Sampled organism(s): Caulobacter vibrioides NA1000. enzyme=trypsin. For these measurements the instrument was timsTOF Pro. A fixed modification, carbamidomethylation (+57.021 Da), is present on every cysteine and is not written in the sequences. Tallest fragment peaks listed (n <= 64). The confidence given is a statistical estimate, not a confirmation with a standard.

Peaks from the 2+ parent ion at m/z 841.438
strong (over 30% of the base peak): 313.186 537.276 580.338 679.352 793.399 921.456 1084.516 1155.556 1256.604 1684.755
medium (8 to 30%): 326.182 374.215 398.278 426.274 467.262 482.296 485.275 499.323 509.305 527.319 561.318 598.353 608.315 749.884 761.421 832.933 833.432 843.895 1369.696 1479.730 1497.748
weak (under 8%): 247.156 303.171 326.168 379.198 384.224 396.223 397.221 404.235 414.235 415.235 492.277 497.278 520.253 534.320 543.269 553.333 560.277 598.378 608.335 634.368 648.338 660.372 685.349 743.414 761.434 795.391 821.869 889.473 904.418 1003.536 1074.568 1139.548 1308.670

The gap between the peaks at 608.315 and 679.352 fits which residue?
The gap comes to 71.037. The residue that fits is alanine (A), residue mass 71.037.

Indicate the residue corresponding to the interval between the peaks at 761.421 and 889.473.
Taking the difference yields 128.052, in agreement with glutamine (Q), residue mass 128.059.

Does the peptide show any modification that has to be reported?
No, there is none to report.

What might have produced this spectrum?
IAQLTAYQNAAYAQR
Reliability: 99%

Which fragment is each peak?
b3 at 313.186, y3 at 374.215, a4 at 398.278, int. AQLT at 414.235, b4 at 426.274, a5 at 499.323, b5-H2O at 509.305, y4-NH3 at 520.253, b5 at 527.319, y4 at 537.276, b6-H2O at 580.338, b6 at 598.353, y5 at 608.315, y6 at 679.352, y12++ at 685.349, b7-H2O at 743.414, b7 at 761.421, y7 at 793.399, prec-NH3++ at 832.933, prec-NH3++ isotope at 833.432, b8 at 889.473, y8-NH3 at 904.418, y8 at 921.456, b9 at 1003.536, b10 at 1074.568, y9 at 1084.516, y10 at 1155.556, y11 at 1256.604, b12 at 1308.670, y12 at 1369.696, y13-H2O at 1479.730, y13 at 1497.748

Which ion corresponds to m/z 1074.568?
The signal at m/z 1074.568 is annotated b10: the first 10 residues (IAQLTAYQNA), charge 1+.

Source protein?
2-oxoacid ferredoxin oxidoreductase Vor (vor, A0A0H3CCR2), residues 945 to 959.